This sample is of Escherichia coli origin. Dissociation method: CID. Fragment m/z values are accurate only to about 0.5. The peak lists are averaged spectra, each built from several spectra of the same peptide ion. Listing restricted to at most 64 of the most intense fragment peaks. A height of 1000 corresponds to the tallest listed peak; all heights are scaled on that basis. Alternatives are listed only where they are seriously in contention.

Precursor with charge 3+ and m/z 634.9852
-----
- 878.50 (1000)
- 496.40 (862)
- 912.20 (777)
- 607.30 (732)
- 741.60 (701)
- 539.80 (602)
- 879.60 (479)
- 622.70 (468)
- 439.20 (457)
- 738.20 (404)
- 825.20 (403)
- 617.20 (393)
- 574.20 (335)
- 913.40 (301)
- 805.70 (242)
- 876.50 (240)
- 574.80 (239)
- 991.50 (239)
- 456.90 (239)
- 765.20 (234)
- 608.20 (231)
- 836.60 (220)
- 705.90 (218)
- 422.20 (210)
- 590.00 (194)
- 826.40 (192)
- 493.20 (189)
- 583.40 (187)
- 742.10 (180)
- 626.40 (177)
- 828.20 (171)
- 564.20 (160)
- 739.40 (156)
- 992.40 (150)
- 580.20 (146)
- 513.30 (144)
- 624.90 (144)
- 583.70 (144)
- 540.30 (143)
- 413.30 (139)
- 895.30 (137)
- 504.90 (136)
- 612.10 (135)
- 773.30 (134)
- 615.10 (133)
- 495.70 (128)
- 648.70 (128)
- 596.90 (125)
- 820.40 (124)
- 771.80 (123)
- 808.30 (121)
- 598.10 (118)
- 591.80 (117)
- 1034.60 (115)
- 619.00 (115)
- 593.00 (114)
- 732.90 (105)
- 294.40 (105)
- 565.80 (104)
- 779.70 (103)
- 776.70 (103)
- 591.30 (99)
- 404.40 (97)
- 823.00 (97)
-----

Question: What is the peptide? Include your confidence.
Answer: {"DVRPPAELISSMNAQM[Oxidation]K": "99%"}

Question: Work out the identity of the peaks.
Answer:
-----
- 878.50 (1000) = b8
- 496.40 (862) = b9 2+
- 912.20 (777) = y8
- 607.30 (732) = y5
- 741.60 (701) = b14 2+
- 539.80 (602) = b10 2+
- 879.60 (479) = b8 isotope
- 622.70 (468) = ?
- 439.20 (457) = ?
- 738.20 (404) = y6
- 825.20 (403) = y7
- 617.20 (393) = ?
- 574.20 (335) = b11-H2O 2+
- 913.40 (301) = ?
- 805.70 (242) = b15 2+
- 876.50 (240) = ?
- 574.80 (239) = ?
- 991.50 (239) = b9
- 456.90 (239) = y8 2+
- 765.20 (234) = b7
- 608.20 (231) = y5 isotope
- 836.60 (220) = ?
- 705.90 (218) = b13 2+
- 422.20 (210) = y3
- 590.00 (194) = ?
- 826.40 (192) = ?
- 493.20 (189) = y4
- 583.40 (187) = b11 2+
- 742.10 (180) = ?
- 626.40 (177) = ?
- 828.20 (171) = ?
- 564.20 (160) = ?
- 739.40 (156) = ?
- 992.40 (150) = b9 isotope
- 580.20 (146) = ?
- 513.30 (144) = y9 2+
- 624.90 (144) = ?
- 583.70 (144) = ?
- 540.30 (143) = ?
- 413.30 (139) = y7 2+
- 895.30 (137) = ?
- 504.90 (136) = ?
- 612.10 (135) = ?
- 773.30 (134) = ?
- 615.10 (133) = ?
- 495.70 (128) = ?
- 648.70 (128) = b12 2+
- 596.90 (125) = ?
- 820.40 (124) = ?
- 771.80 (123) = ?
- 808.30 (121) = y7-NH3
- 598.10 (118) = ?
- 591.80 (117) = ?
- 1034.60 (115) = ?
- 619.00 (115) = ?
- 593.00 (114) = ?
- 732.90 (105) = ?
- 294.40 (105) = ?
- 565.80 (104) = ?
- 779.70 (103) = ?
- 776.70 (103) = ?
- 591.30 (99) = ?
- 404.40 (97) = ?
- 823.00 (97) = ?
-----

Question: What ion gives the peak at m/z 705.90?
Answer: At m/z 705.90 the ion is b13 2+, which denotes the first 13 residues (DVRPPAELISSMN), charge 2+.

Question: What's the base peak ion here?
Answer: That peak, m/z 878.50, is b8: the first 8 residues (DVRPPAEL), charge 1+.

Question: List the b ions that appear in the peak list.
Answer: b7, b8, b9, b10, b11, b12, b13, b14 and b15.

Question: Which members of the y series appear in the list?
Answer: y3, y4, y5, y6, y7, y8 and y9.